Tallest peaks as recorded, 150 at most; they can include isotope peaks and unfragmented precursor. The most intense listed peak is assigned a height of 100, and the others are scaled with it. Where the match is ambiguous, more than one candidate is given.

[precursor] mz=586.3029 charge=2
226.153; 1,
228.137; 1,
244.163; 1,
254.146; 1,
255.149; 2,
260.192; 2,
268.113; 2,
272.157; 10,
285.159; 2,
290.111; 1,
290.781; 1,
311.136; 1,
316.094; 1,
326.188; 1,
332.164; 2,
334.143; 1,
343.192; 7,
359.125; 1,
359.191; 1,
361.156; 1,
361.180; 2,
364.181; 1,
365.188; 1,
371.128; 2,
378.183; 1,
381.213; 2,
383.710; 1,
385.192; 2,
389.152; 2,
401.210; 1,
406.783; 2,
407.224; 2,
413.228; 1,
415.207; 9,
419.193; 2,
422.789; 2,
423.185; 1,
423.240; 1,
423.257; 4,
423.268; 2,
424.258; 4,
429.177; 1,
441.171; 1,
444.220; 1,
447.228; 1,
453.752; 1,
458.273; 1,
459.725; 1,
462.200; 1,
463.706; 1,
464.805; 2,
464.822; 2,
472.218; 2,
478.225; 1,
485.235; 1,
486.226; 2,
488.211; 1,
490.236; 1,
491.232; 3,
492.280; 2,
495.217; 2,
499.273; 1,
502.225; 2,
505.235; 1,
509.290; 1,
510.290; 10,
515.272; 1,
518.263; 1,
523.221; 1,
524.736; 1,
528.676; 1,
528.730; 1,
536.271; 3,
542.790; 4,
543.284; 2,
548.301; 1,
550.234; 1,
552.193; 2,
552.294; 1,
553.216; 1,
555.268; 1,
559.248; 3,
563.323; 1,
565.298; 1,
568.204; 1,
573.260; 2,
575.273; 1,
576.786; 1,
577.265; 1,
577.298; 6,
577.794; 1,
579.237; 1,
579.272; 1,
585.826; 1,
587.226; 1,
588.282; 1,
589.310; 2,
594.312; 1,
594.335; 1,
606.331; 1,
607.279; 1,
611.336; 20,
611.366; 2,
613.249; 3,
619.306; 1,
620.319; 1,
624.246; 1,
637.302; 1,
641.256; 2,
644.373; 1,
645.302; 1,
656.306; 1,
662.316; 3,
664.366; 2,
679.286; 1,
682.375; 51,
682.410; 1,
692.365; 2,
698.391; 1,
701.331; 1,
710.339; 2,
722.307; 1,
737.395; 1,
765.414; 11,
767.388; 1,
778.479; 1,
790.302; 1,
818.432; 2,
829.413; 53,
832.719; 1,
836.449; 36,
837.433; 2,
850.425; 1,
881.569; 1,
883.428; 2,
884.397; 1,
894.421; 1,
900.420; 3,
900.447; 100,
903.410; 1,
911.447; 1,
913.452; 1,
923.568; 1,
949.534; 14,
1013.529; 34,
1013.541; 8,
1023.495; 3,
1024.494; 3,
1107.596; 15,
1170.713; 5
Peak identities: 244.163 a3 | 254.146 b3-H2O | 260.192 y2 | 272.157 b3 | 332.164 int(IAM(ox)) | 343.192 b4 | 415.207 y7²⁺ | 423.185 int(ATSY) | 423.257 y3 | 472.218 b5-H2O | 490.236 b5 | 492.280 y4-H2O | 510.290 y4 | 542.790 y10²⁺ | 577.298 precursor-H2O²⁺ | 577.794 precursor-H2O²⁺ 13C | 594.312 y5-NH3 | 611.336 y5 | 662.316 b7 | 664.366 y6-H2O | 682.375 y6 | 765.414 y7-CH4SO | 829.413 y7 | 836.449 y8-CH4SO | 883.428 y8-NH3 | 900.447 y8 | 949.534 y9-CH4SO | 1013.529 y9
Proposed peptide: SAIAM(ox)ATSYLK
Confidence: 0.99
Backbone bonds with an ion: 9 of 10 | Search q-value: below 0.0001 | Source protein: Malate dehydrogenase (mdh, B8GVT2) | Position in protein: 238-248 | Neutral mass: 1170.591 Da | Termini: one end was not made by the enzyme | Order not shown by the fragments: L10-K11

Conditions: This one is from Caulobacter vibrioides NA1000. Digestion enzyme: trypsin. The instrument was timsTOF Pro.